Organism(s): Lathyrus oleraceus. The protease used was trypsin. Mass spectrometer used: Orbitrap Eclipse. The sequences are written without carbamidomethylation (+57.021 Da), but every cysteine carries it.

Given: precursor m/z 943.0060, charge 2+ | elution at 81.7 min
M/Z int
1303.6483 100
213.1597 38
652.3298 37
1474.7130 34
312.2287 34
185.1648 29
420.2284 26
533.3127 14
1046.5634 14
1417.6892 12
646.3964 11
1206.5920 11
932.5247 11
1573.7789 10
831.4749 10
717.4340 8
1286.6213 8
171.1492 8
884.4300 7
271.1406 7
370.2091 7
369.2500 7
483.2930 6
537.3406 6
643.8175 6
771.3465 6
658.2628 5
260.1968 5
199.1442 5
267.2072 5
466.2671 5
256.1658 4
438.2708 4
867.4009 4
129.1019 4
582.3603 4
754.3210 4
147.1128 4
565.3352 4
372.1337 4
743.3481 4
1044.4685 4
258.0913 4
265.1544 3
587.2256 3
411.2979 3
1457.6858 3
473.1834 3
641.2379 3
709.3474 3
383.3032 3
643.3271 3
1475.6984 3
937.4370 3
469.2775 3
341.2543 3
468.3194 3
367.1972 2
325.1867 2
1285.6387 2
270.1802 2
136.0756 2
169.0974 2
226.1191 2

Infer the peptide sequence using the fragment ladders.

For the precursor at m/z 943.0060 in charge state 2+, the neutral mass is 1883.997 Da.

The y ladder begins at 19.018 (water plus a proton) and is read from the C-terminus:
y1 147.1128: +128.0950 = K
y2 260.1968: +113.0840 = L/I
y3 420.2284: +160.0316 = C(+57.02)
y4 533.3127: +113.0843 = L/I
y5 646.3964: +113.0837 = L/I
y6 717.4340: +71.0376 = A
y7 831.4749: +114.0409 = N
y8 932.5247: +101.0498 = T
y9 1046.5634: +114.0387 = N
y10 1206.5920: +160.0286 = C(+57.02)
y11 1303.6483: +97.0563 = P
y12 1417.6892: +114.0409 = N
y13 1474.7130: +57.0238 = G
y14 1573.7789: +99.0659 = V
Delta mass, final y ion to intact peptide (MH+): 311.23 = an unassigned stretch

The b ladder begins at 1.007 (a proton) and is read from the N-terminus:
b2 213.1597: +212.1524 = a gap that may be L/I + V (this step gives no order)
b3 312.2287: +99.0690 = V
b4 411.2979: +99.0692 = V
b5 468.3194: +57.0215 = G
b6 582.3603: +114.0409 = N

What the steps support is {212.1524}VVGNPCNTNALLCLK; they leave the rest open. I and L are not distinguished.

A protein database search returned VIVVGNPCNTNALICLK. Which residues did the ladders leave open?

VI accounts for the 212.1524 gap (calc. 212.152).
The peptide's calculated mass is 1883.996 Da.

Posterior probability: 0.99
Fragment annotation:
129.1019: y1-H2O
147.1128: y1
171.1492: internal-VV-CO
185.1648: a2
199.1442: internal-VV
213.1597: b2
256.1658: internal-VVG
258.0913: internal-PC
260.1968: y2
271.1406: internal-VGN
312.2287: b3
369.2500: internal-IVVG
370.2091: internal-VVGN
372.1337: internal-NPC
383.3032: a4
411.2979: b4
420.2284: y3
468.3194: b5
473.1834: internal-PCNT
533.3127: y4
565.3352: b6-NH3
582.3603: b6
587.2256: internal-PCNTN
643.3271: y11-H2O(2+)
643.8175: y11-NH3(2+)
646.3964: y5
652.3298: y11(2+)
658.2628: internal-PCNTNA
709.3474: y12(2+)
717.4340: y6
831.4749: y7
932.5247: y8
1046.5634: y9
1206.5920: y10
1285.6387: y11-H2O
1286.6213: y11-NH3
1303.6483: y11
1417.6892: y12
1457.6858: y13-NH3
1474.7130: y13
1573.7789: y14